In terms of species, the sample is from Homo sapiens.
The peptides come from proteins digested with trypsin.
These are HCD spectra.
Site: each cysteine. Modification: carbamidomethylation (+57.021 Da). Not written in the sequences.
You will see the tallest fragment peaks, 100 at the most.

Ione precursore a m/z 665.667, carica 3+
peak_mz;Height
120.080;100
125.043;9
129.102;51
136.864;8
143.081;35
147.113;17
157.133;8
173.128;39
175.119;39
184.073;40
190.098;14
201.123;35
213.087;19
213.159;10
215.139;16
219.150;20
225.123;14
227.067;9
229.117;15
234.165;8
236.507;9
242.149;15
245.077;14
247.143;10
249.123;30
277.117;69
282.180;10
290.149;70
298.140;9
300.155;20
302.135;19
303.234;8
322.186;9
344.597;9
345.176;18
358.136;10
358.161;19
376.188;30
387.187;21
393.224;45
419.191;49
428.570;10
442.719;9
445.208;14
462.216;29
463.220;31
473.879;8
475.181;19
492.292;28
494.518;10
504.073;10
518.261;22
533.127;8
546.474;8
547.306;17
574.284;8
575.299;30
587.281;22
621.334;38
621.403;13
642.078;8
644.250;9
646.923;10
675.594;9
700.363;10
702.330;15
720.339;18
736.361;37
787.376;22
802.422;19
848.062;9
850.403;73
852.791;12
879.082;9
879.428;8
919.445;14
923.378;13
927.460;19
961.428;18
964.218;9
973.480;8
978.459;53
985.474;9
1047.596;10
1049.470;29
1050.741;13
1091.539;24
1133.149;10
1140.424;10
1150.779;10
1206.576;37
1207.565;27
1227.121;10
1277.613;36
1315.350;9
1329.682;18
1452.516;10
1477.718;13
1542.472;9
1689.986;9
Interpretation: [+43.0058]-VFEVSLADLQNDEVAFR
Probability: 99%
Competing matches: none
Modified residues: carbamylation on the N-terminus
Calculated monoisotopic mass: 1993.9745 Da
From protein: Small ribosomal subunit protein eS1 (RPS3A, P61247)
Protein positions: 66-82
Observed mass: 1993.979 Da
Interpreted peaks: {"175.119": "y1", "322.186": "y2", "393.224": "y3", "492.292": "y4", "621.334": "y5", "736.361": "y6", "850.403": "y7", "978.459": "y8", "1091.539": "y9", "1206.576": "y10", "1277.613": "y11", "1477.718": "y13", "143.081": "b1", "290.149": "b2", "419.191": "b3", "518.261": "b4", "961.428": "y8-NH3", "587.281": "b5-H2O", "700.363": "b6-H2O", "300.155": "internal LAD", "358.136": "internal QND", "376.188": "internal FEV", "387.187": "internal SLAD", "463.220": "internal FEVS", "120.080": "imm. F"}